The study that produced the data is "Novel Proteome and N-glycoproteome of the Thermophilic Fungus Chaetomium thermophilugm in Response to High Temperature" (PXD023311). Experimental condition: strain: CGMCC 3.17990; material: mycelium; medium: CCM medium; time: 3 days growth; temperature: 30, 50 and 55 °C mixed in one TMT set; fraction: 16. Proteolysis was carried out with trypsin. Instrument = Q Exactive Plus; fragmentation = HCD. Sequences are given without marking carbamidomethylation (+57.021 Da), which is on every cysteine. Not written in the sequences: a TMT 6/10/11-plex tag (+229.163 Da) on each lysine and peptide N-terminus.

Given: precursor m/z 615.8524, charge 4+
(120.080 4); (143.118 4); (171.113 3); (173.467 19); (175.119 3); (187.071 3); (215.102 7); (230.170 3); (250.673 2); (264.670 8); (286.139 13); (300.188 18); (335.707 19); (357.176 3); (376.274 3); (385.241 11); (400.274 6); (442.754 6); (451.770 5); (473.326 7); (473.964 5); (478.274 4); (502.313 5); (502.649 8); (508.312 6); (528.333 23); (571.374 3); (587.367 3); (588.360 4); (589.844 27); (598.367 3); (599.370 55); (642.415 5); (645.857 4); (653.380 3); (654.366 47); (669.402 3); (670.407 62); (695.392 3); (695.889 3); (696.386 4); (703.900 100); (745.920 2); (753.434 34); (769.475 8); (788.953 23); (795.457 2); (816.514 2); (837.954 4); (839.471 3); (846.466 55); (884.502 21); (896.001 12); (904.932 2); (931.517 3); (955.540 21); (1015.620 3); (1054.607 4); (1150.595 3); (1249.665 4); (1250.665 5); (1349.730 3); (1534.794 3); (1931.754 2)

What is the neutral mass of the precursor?
Result 2459.380 Da; calc: (m/z − 1.00728) × 4.

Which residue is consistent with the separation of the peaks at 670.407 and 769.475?
The difference is 99.068, which corresponds to valine (V), residue mass 99.068.

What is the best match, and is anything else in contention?
GIQAAVDAVVEYLQQNKR
Chance of being right: 99%
Lower-ranked matches: n/a

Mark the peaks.
mz,ion
143.118,int AV-CO
171.113,int AV
175.119,y1
187.071,int DA
215.102,int VD
230.170,tag ion
286.139,int AVD
357.176,int AAVD
400.274,b2
451.770,y5++
508.312,y6++
528.333,b3
571.374,a4
589.844,y7++
599.370,b4
642.415,a5
645.857,y8-NH3++
653.380,b5-NH3
654.366,y8++
670.407,b5
695.392,y9-NH3++
695.889,y9-NH3++ isotope
696.386,y9-NH3++ 2nd isotope
703.900,y9++
753.434,y10++
769.475,b6
788.953,y11++
837.954,y12-NH3++
846.466,y12++
884.502,b7
896.001,y13++
931.517,y14++
955.540,b8
1015.620,y6
1054.607,b9

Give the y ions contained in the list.
y1, y5, y6, y7, y8, y9, y10, y11, y12, y13 and y14.